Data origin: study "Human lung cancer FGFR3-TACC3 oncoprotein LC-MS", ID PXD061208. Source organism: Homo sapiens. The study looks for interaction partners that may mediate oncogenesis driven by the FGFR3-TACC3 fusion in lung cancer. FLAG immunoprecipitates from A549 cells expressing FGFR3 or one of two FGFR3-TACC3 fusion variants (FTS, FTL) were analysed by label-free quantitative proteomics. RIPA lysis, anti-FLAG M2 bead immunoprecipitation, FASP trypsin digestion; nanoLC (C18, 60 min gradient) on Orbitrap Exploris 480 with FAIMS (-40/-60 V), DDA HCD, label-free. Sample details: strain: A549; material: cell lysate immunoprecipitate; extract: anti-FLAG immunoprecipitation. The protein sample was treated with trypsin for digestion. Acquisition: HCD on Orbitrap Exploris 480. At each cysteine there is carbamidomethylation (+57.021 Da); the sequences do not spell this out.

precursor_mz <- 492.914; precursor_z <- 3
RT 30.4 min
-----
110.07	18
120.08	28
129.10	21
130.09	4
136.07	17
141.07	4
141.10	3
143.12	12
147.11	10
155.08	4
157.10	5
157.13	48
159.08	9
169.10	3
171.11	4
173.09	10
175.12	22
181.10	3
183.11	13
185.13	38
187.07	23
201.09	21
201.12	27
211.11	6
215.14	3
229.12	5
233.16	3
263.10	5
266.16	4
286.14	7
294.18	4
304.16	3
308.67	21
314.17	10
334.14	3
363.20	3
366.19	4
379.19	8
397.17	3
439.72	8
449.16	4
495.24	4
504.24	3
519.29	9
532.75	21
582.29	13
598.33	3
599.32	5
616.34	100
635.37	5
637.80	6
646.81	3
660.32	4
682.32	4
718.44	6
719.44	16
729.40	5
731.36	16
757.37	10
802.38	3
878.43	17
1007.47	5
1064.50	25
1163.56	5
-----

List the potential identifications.
LAEVGEFDPSKER [confident, 99%]

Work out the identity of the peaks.
F immonium 120.08
internal-VG-CO 129.10
internal-VG 157.10
a2 157.13
internal-GE-CO 159.08
internal-AE-CO 173.09
y1 175.12
b2 185.13
internal-GE 187.07
internal-AE 201.09
internal-EV-CO 201.12
internal-EV-H2O 211.11
internal-EV 229.12
internal-FD 263.10
internal-EVG 286.14
y2 304.16
y5^2+ 308.67
b3 314.17
internal-GEF 334.14
y6^2+ 366.19
y7^2+ 439.72
y8-H2O^2+ 495.24
y8^2+ 504.24
y4 519.29
y9^2+ 532.75
y10^2+ 582.29
y5-H2O 598.33
y5-NH3 599.32
y5 616.34
y11-H2O^2+ 637.80
y11^2+ 646.81
y12^2+ 682.32
y6 731.36
y7 878.43
y8 1007.47
y9 1064.50
y10 1163.56

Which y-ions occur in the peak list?
y1, y2, y4, y5, y6, y7, y8, y9, y10, y11 and y12.